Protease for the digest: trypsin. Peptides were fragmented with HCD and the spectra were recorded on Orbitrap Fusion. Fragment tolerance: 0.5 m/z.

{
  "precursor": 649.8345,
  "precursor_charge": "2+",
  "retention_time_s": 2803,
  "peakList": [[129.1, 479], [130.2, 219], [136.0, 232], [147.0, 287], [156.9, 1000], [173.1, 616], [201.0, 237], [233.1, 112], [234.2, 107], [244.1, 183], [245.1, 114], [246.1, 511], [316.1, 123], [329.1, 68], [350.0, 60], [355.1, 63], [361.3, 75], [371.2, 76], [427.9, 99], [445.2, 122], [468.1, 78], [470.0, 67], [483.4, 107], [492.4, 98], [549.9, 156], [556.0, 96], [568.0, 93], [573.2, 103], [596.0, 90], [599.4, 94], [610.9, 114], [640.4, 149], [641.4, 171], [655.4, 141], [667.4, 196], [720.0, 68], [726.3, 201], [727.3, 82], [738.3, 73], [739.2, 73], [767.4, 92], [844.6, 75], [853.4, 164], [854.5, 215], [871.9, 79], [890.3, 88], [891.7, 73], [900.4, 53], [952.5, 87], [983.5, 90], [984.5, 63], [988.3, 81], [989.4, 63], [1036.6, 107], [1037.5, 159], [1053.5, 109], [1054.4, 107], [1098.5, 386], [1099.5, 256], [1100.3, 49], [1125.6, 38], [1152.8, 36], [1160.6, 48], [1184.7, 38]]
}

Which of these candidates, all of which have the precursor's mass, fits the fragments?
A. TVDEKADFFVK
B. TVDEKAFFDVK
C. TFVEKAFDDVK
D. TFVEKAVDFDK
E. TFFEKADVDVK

Select B (TVDEKAFFDVK). Matched b and y fragment ions: 17 for A, 19 for B, 7 for C, 5 for D and 7 for E.

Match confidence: 0.99
Peak identities:
147.0,y1
246.1,y2
361.3,y3
655.4,y5
726.3,y6
854.5,y7
427.9,y7++
983.5,y8
492.4,y8++
1098.5,y9
549.9,y9++
599.4,y10++
201.0,b2
316.1,b3
445.2,b4
573.2,b5
1053.5,b9
129.1,y1-H2O
1036.6,b9-NH3
173.1,a2
727.3,y6 iso1
984.5,y8 iso1
1099.5,y9 iso1